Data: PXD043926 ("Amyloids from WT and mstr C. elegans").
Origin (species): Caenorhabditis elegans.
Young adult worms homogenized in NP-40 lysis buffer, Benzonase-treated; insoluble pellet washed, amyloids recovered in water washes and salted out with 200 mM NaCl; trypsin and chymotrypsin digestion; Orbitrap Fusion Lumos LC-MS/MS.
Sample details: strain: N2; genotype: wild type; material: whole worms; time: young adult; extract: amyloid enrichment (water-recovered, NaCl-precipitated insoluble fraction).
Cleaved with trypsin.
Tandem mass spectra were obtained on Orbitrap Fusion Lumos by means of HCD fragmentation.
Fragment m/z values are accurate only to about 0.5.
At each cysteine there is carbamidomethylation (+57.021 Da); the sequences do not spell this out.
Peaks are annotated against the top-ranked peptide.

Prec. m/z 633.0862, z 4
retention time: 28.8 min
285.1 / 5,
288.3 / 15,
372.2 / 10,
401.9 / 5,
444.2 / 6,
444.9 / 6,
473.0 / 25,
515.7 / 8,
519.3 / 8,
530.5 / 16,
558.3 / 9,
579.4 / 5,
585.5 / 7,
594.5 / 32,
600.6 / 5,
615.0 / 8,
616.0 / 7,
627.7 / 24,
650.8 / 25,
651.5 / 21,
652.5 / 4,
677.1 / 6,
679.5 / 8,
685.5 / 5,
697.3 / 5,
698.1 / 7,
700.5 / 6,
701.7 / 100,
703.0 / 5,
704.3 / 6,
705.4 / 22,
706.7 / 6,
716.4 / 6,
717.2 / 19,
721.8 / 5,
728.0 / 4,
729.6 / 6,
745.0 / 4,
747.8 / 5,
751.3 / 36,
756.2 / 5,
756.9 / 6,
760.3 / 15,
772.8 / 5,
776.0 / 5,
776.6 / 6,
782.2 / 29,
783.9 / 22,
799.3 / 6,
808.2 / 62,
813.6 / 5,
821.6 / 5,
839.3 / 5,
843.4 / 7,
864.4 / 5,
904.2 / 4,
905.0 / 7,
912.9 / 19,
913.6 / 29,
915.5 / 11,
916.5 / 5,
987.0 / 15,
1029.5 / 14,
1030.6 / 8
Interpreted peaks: 288.3 y2 +IR | 473.0 y8²⁺ | 530.5 y9²⁺ +D | 594.5 y10²⁺ +Q | 650.8 y11²⁺ +L | 701.7 y12²⁺ +T | 751.3 y13²⁺ +V | 808.2 y14²⁺ +N | 912.9 y16²⁺ +PI | 987.0 y17²⁺ +F | 558.3 b5 | 705.4 b6 +F | 915.5 b8 +PI | 1029.5 b9 +N | 916.5 b8 iso1 | 1030.6 b9 iso1
Putative IDs:
1. SVYAHFPINVTLQDGNRTVEIR [very strong, 99%]
Chemical formula: C112H177N33O34 | Theoretical neutral mass: 2528.3136 Da | Mass error: +0.8 ppm | Explained intensity: 51% | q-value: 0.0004 | Source protein: Large ribosomal subunit protein uL6 (rpl-9, Q95Y90) | Residues: 92-113 | Species: Caenorhabditis elegans | Measured neutral mass: 2528.316 Da